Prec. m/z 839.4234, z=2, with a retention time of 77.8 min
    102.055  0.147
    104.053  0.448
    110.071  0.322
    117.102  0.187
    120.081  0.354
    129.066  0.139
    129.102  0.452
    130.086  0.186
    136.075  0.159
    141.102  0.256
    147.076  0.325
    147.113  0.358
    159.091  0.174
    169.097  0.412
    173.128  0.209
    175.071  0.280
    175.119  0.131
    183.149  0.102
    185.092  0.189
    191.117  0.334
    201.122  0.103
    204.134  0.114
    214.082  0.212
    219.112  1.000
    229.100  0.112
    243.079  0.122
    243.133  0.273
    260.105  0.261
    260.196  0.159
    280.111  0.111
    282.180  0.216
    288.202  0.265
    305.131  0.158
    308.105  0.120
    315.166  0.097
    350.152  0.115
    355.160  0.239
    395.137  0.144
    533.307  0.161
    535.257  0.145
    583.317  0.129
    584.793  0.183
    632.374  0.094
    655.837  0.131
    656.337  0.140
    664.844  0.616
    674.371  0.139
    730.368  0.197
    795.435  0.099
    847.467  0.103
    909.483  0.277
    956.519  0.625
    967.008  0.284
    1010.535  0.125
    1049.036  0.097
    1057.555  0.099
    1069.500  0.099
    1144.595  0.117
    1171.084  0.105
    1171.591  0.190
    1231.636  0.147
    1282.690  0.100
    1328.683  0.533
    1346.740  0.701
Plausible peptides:
#1 FAMPSSTPLYHDAIK (90%)
Modified residues: none; Monoisotopic mass: 1676.8232 Da; Source protein: B-cell CLL/lymphoma 9 protein (BCL9, O00512); Residues: 1016-1030; Species: Homo sapiens; Measured neutral mass: 1676.832 Da; Order taken from the database: F1-A2, S6-T7, P8-Y10, H11-A13
Peak identities:
    102.055  0.147 [n/a]
    104.053  0.448 [Imm-M]
    110.071  0.322 [Imm-H]
    117.102  0.187 [n/a]
    120.081  0.354 [Imm-F]
    129.066  0.139 [n/a]
    129.102  0.452 [y1-H2O]
    130.086  0.186 [y1-NH3]
    136.075  0.159 [Imm-Y]
    141.102  0.256 [n/a]
    147.076  0.325 [internal-SS-CO]
    147.113  0.358 [y1]
    159.091  0.174 [n/a]
    169.097  0.412 [n/a]
    173.128  0.209 [n/a]
    175.071  0.280 [internal-SS]
    175.119  0.131 [n/a]
    183.149  0.102 [n/a]
    185.092  0.189 [internal-PS]
    191.117  0.334 [a2]
    201.122  0.103 [n/a]
    204.134  0.114 [n/a]
    214.082  0.212 [n/a]
    219.112  1.000 [b2]
    229.100  0.112 [internal-MP]
    243.079  0.122 [n/a]
    243.133  0.273 [n/a]
    260.105  0.261 [n/a]
    260.196  0.159 [y2]
    280.111  0.111 [n/a]
    282.180  0.216 [n/a]
    288.202  0.265 [n/a]
    305.131  0.158 [n/a]
    308.105  0.120 [n/a]
    315.166  0.097 [n/a]
    350.152  0.115 [b3]
    355.160  0.239 [n/a]
    395.137  0.144 [n/a]
    533.307  0.161 [n/a]
    535.257  0.145 [n/a]
    583.317  0.129 [y5]
    584.793  0.183 [n/a]
    632.374  0.094 [n/a]
    655.837  0.131 [y12-H2O++]
    656.337  0.140 [y12-NH3++]
    664.844  0.616 [y12++]
    674.371  0.139 [n/a]
    730.368  0.197 [y13++]
    795.435  0.099 [n/a]
    847.467  0.103 [n/a]
    909.483  0.277 [n/a]
    956.519  0.625 [y8]
    967.008  0.284 [n/a]
    1010.535  0.125 [n/a]
    1049.036  0.097 [n/a]
    1057.555  0.099 [n/a]
    1069.500  0.099 [n/a]
    1144.595  0.117 [y10]
    1171.084  0.105 [n/a]
    1171.591  0.190 [n/a]
    1231.636  0.147 [y11]
    1282.690  0.100 [n/a]
    1328.683  0.533 [y12]
    1346.740  0.701 [n/a]

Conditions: organism=Homo sapiens. The sample: method: strong cation exchange fractionation; extract: strong cation exchange peptide fraction; fraction: SCX fraction X. Digested with trypsin. The technique used to fragment the peptides was HCD.